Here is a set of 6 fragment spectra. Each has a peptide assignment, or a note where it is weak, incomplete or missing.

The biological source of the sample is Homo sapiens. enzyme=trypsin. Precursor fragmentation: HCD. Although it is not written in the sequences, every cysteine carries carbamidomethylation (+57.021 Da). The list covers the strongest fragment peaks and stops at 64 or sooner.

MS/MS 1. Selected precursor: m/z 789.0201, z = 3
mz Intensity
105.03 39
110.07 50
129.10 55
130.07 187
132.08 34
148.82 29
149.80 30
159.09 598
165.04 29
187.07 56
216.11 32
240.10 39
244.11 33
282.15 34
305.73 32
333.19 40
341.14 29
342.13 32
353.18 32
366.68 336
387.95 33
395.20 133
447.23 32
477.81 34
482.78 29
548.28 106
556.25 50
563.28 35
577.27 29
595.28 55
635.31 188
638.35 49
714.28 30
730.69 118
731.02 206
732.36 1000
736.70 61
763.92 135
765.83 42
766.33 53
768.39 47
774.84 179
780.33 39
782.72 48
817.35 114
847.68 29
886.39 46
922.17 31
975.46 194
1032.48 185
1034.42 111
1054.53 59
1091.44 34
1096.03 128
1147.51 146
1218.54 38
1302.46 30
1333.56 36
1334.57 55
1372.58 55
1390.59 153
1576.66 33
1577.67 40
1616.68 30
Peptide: EGLASHPGPEDGADGWGPSTNSAR
Match probability: 0.99
Alternatives: none in contention
Calculated monoisotopic mass: 2364.0367 Da
Cleavages seen: 13 of 23
Fragment matches:
110.07	imm(H)
159.09	imm(W)
187.07	b2
216.11	int GW-CO
244.11	int GW
282.15	b3-H2O
333.19	y3
342.13	int PED
353.18	b4-H2O
366.68	y7++
395.20	y8++
447.23	y4
548.28	y5
577.27	b6-H2O
595.28	b6
635.31	y6
732.36	y7
817.35	b17++
1032.48	y10
1147.51	b12
1218.54	b13
1333.56	b14
1334.57	b14 13C
1372.58	b15-H2O
1390.59	b15
1576.66	b16
1577.67	b16 13C
1616.68	y16

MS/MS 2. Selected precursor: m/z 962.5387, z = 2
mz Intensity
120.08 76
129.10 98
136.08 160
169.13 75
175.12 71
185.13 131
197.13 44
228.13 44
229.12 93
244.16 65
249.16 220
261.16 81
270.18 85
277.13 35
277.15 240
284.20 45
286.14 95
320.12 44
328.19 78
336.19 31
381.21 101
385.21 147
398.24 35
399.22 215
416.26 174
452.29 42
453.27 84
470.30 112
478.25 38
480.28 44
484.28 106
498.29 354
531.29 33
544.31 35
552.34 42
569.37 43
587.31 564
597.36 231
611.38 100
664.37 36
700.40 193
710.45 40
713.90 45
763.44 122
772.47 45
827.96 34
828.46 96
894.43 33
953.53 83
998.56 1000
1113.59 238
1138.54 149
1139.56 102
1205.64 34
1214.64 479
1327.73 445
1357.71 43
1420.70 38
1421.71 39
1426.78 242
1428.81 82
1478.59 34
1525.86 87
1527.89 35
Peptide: LGVQ(+0.98)VVITDPEKLDQIR
Match probability: 0.99
Alternatives: none in contention
Calculated monoisotopic mass: 1923.0677 Da
Cleavages seen: 11 of 16
Fragment matches:
175.12	y1
229.12	int VQ(+0.98)
270.18	b3
286.14	int GVQ(+0.98)
328.19	int VQ(+0.98)V
381.21	b4-H2O
385.21	int GVQ(+0.98)V
399.22	b4
416.26	y3
470.30	a5
480.28	b5-H2O
498.29	b5
531.29	y4
597.36	b6
664.37	y11++
710.45	b7
713.90	y12++
763.44	y13++
772.47	y6
827.96	y14++
953.53	prec-H2O++
998.56	y8
1113.59	y9
1214.64	y10
1327.73	y11
1426.78	y12
1525.86	y13

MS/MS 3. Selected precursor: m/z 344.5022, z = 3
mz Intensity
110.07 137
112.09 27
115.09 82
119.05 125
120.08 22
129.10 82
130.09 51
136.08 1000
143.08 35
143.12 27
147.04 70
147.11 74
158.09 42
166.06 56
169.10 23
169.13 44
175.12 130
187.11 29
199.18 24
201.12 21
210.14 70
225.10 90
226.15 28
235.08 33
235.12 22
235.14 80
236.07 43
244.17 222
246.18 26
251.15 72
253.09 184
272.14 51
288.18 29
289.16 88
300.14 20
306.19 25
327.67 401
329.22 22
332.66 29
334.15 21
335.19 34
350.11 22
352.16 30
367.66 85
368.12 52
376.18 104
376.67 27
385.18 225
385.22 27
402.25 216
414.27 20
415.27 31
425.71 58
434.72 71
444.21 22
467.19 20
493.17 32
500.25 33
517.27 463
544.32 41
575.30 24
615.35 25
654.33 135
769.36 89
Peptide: YVDHDLNR
Match probability: 0.99
Alternatives: none in contention
Calculated monoisotopic mass: 1030.4832 Da
Cleavages seen: 7 of 7
Fragment matches:
110.07	imm(H)
112.09	imm(R-NH3)
136.08	imm(Y)
158.09	y1-NH3
175.12	y1
225.10	int DH-CO
235.14	a2
253.09	int DH
272.14	y2-NH3
289.16	y2
327.67	y5++
352.16	int VDH
368.12	int DHD
376.18	y6-H2O++
376.67	y6-NH3++
385.18	y6++
385.22	y3-NH3
402.25	y3
425.71	y7-H2O++
434.72	y7++
467.19	int VDHD
500.25	y4-NH3
517.27	y4
654.33	y5
769.36	y6

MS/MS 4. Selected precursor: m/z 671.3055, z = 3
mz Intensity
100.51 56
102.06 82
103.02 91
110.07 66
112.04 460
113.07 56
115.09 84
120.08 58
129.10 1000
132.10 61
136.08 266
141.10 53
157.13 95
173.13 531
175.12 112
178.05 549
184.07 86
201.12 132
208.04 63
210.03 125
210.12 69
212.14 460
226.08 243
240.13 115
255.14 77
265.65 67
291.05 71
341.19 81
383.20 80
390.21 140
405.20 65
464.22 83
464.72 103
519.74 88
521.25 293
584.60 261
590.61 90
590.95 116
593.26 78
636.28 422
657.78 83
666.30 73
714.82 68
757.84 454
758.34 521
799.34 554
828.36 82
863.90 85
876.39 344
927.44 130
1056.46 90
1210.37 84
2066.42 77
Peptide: (+43.01)-SNPRSLEEEKYDMSGAR
Match probability: 0.90
Alternatives: none in contention
Calculated monoisotopic mass: 2010.9065 Da
Cleavages seen: 10 of 16
Fragment matches:
102.06	imm(E)
136.08	imm(Y)
175.12	y1
341.19	int PRS
390.21	y4
405.20	b7-H2O++
464.22	y8++
519.74	y9-H2O++
521.25	y5
593.26	y10++
636.28	y6
657.78	y11++
757.84	y13++
758.34	y13++ 13C
799.34	y7
927.44	y8
1056.46	y9

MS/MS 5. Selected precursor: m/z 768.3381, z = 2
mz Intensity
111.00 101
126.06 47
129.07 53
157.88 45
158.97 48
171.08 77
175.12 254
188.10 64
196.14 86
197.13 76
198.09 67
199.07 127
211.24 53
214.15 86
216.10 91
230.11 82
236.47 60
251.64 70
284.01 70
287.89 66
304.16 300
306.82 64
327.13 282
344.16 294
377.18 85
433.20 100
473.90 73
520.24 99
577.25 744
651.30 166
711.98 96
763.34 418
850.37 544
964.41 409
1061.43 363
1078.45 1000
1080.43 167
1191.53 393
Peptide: NTQ(+0.98)INNSWGSEER
Match probability: 0.75
Alternatives: NTQINNSWGSEER via the M+1 peak (0.15); N(+0.98)TQINNSWGSEER (0.10)
Fragment matches for the first candidate:
175.12	y1
188.10	a2
198.09	b2-H2O
199.07	b2-NH3
216.10	b2
304.16	y2
327.13	b3-H2O
433.20	y3
520.24	y4
577.25	y5
763.34	y6
850.37	y7
964.41	y8
1061.43	y9-NH3
1078.45	y9
1191.53	y10

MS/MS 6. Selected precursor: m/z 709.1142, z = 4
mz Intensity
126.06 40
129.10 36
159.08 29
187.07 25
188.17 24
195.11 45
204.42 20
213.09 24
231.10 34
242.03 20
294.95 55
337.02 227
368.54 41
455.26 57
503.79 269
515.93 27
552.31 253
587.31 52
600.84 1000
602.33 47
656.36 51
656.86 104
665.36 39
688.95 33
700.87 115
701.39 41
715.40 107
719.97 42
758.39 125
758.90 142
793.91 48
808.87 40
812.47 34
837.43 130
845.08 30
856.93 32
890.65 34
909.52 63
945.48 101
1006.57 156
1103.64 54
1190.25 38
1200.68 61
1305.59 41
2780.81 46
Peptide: SKGSLEITESQSADAEPPPPPKPDLSR
Match probability: 0.99
Alternatives: none in contention
Calculated monoisotopic mass: 2832.4141 Da
Cleavages seen: 13 of 26
Fragment matches:
159.08	int SA
187.07	int AD
195.11	int PP
213.09	int PD
231.10	int TE
368.54	y10+++
455.26	y8++
503.79	y9++
552.31	y10++
587.31	y5
600.84	y11++
656.36	y12-H2O++
656.86	y12-NH3++
665.36	y12++
700.87	y13++
715.40	b7
758.39	y14++
758.90	y14++ 13C
793.91	y15++
808.87	b16-NH3++
812.47	y7
837.43	y16++
909.52	y8
945.48	b9
1006.57	y9
1103.64	y10
1200.68	y11